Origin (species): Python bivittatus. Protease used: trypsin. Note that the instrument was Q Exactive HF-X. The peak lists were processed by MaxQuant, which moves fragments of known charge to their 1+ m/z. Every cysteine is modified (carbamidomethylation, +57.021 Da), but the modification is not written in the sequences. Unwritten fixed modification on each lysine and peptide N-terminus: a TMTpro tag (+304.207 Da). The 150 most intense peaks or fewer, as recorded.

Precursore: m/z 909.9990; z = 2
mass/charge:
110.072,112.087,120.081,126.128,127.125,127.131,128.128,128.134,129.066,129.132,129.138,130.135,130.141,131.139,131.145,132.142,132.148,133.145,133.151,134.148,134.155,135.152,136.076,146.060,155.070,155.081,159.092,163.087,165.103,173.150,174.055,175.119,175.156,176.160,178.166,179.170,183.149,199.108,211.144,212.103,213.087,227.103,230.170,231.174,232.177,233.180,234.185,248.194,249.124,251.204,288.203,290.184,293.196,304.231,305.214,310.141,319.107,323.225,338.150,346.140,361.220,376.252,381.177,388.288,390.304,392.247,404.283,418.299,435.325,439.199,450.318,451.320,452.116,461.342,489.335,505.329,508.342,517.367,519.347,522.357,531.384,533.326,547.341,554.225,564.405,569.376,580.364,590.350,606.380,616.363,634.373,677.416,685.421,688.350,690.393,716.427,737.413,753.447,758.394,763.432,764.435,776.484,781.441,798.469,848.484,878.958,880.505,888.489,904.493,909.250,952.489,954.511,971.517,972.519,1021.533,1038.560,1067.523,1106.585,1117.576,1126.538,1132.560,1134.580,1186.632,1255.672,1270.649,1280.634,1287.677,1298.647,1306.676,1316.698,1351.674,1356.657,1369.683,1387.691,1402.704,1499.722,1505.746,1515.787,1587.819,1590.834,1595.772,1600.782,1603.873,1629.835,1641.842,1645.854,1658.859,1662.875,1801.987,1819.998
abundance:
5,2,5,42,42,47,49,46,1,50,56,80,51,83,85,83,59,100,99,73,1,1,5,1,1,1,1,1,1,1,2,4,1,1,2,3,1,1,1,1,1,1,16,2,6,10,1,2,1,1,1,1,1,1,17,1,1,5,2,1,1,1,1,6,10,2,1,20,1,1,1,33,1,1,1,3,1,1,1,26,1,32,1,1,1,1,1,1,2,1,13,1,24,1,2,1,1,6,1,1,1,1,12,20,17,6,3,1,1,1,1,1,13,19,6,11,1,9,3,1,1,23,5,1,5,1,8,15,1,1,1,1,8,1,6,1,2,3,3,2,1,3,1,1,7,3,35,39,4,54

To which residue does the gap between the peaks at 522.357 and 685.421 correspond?
Subtraction gives 163.064, which matches the residue mass of tyrosine (Y) (163.063).

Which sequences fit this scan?
LDTFW[Trp->Kynurenin]YYAK
ID confidence: strong, 90%

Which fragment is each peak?
451.320 y1, 522.357 y2, 685.421 y3, 848.484 y4, 1038.560 y5, 418.299 b1, 533.326 b2, 634.373 b3, 781.441 b4, 971.517 b5, 1134.580 b6, 1021.533 y5-NH3, 616.363 b3-H2O, 763.432 b4-H2O, 390.304 a1, 505.329 a2, 606.380 a3, 753.447 a4, 1106.585 a6, 439.199 int(TFW[Trp->Kynurenin]), 554.225 int(DTFW[Trp->Kynurenin]), 120.081 Imm-F, 136.076 Imm-Y, 159.092 Imm-W, 305.214 cleaved tag, 126.128 reporter ion, 127.125 reporter ion, 127.131 reporter ion, 128.128 reporter ion, 128.134 reporter ion, 129.132 reporter ion, 129.138 reporter ion, 130.135 reporter ion, 130.141 reporter ion, 131.139 reporter ion, 131.145 reporter ion, 132.142 reporter ion, 132.148 reporter ion, 133.145 reporter ion, 133.151 reporter ion, 134.148 reporter ion, 134.155 reporter ion, 135.152 reporter ion

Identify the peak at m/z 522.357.
mz=522.357; ion=y2; description=the last 2 residues (AK), charge 1+

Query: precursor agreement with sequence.
m/z (calc) = 909.9997; error = -0.8 ppm.

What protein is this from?
ATP synthase subunit g (ATP5MG, A0A9F2NVN1), residues 31 to 39.

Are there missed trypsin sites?
No site was missed.